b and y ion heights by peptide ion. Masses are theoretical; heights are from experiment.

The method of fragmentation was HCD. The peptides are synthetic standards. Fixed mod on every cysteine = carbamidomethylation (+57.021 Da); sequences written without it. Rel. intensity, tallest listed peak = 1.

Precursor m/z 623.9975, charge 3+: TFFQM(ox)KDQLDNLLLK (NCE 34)
147.113 0.698 "y1"
249.123 1.000 "b2"
260.197 0.674 "y2"
373.281 0.286 "y3"
396.192 0.058 "b3"
486.365 0.148 "y4"
524.250 0.041 "b4"
600.408 0.257 "y5"
635.792 0.036 "b10^2"
673.871 0.344 "y11^2"
715.435 0.539 "y6"
737.900 0.072 "y12^2"
749.356 0.062 "b12^2"
811.435 0.680 "y13^2"
828.519 0.267 "y7"
884.969 0.046 "y14^2"
914.408 0.041 "b7"
956.578 0.173 "y8"
1042.466 0.031 "b8"
1071.604 0.468 "y9"
1199.699 0.228 "y10"
1346.735 0.076 "y11"

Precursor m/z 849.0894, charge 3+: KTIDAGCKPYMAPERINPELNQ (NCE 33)
147.076 1.000 "y1"
230.150 0.157 "b2"
261.119 0.871 "y2"
343.234 0.090 "b3"
374.203 0.096 "y3"
458.261 0.249 "b4"
486.253 0.051 "b9^2"
529.298 0.156 "b5"
567.784 0.027 "b10^2"
586.320 0.106 "b6"
600.299 0.146 "y5"
668.823 0.075 "b12^2"
714.342 0.026 "y6"
717.349 0.035 "b13^2"
746.350 0.251 "b7"
827.426 0.046 "y7"
859.921 0.099 "b15^2"
874.445 0.363 "b8"
916.463 0.070 "b16^2"
971.498 0.060 "b9"
973.485 0.417 "b17^2"
983.527 0.053 "y8"
1008.985 0.048 "y17^2"
1086.532 0.518 "b19^2"
1134.561 0.081 "b10"
1143.074 0.249 "b20^2"
1200.096 0.163 "b21^2"
1209.083 0.083 "y21^2"
1209.622 0.320 "y10"
1265.602 0.056 "b11"
1280.659 0.115 "y11"
1336.639 0.053 "b12"
1411.700 0.097 "y12"

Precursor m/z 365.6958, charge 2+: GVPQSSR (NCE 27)
157.097 0.065 "b2"
175.119 0.040 "y1"
262.151 0.006 "y2"
287.651 1.000 "y5^2"
337.185 0.062 "y6^2"
349.183 0.187 "y3"
477.242 0.230 "y4"
574.294 0.422 "y5"

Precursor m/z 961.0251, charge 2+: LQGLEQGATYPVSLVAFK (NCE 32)
147.113 0.329 "y1"
242.150 0.842 "b2"
294.181 0.188 "y2"
299.171 1.000 "b3"
365.218 0.378 "y3"
464.287 0.248 "y4"
541.298 0.101 "b5"
577.371 0.120 "y5"
664.403 0.263 "y6"
860.524 0.830 "y8"
1023.587 0.291 "y9"
1124.635 0.343 "y10"
1195.672 0.222 "y11"
1252.694 0.582 "y12"
1380.752 0.168 "y13"
1509.795 0.215 "y14"
1679.900 0.122 "y16"